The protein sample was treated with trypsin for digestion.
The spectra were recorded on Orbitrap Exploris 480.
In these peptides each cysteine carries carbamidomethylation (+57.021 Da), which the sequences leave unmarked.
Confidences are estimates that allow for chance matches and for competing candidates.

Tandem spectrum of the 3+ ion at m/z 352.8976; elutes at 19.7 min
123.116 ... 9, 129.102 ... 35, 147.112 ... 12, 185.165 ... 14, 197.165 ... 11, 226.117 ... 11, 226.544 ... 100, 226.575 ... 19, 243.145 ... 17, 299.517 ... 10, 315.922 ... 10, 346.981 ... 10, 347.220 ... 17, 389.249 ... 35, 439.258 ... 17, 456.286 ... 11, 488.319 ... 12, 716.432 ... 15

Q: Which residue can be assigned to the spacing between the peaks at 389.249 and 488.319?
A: Spacing 99.070 -> valine (V), residue mass 99.068.

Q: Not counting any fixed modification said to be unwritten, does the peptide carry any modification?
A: Modifications to report: none.

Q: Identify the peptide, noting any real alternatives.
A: KIVDLVNKK (near certain, 99%)

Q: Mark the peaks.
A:
m/z 147.112: y1 +K
m/z 389.249: y3 +NK
m/z 488.319: y4 +V
m/z 716.432: y6 +DL
m/z 456.286: b4
m/z 129.102: y1-H2O
m/z 439.258: b4-NH3
m/z 347.220: precursor-NH3(3+)

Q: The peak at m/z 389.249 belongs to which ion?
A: It is y3 at m/z 389.249: the last 3 residues (NKK), charge 1+.

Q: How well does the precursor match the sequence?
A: Computed m/z 352.8974, giving +0.7 ppm error.